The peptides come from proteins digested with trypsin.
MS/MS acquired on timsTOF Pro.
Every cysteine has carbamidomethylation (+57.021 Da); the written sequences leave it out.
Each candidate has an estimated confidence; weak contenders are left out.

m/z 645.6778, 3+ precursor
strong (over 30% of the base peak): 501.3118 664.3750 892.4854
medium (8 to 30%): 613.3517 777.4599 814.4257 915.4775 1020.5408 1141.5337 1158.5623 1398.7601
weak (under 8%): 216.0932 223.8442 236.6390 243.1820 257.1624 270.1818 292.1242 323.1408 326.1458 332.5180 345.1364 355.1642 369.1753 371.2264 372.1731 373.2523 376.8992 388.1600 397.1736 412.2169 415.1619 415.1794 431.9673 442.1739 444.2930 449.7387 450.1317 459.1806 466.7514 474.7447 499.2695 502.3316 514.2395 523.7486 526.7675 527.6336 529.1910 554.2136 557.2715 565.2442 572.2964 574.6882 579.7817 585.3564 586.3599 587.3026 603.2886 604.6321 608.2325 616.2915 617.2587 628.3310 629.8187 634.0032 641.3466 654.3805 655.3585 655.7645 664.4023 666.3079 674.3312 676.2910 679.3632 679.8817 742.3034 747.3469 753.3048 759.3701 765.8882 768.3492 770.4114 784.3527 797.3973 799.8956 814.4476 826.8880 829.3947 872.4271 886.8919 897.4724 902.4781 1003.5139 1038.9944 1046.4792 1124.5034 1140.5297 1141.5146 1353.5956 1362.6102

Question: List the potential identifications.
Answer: {"LKEELSNTQDIYGAVVR": "99%"}

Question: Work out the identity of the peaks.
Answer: y2-NH3 at 257.1624, AVV internal at 270.1818, TQD internal at 345.1364, b3 at 371.2264, EEL internal at 372.1731, y3 at 373.2523, y4 at 444.2930, NTQD internal at 459.1806, y5 at 501.3118, b10^2 at 579.7817, a5 at 585.3564, b5 at 613.3517, y6 at 664.3750, y7 at 777.4599, b7-NH3 at 797.3973, b7 at 814.4257, y8 at 892.4854, b8 at 915.4775, y9-NH3 at 1003.5139, y9 at 1020.5408, b10-NH3 at 1141.5337, b10 at 1158.5623

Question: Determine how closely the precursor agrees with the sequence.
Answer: Theoretical m/z 645.6776; mass error +0.3 ppm.

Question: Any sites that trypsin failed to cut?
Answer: Yes, 1: after K2.

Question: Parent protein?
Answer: Uncharacterized protein LOC113062220 (LOC113062220, A0A6P6LW54, Carassius auratus), residues 141 to 157.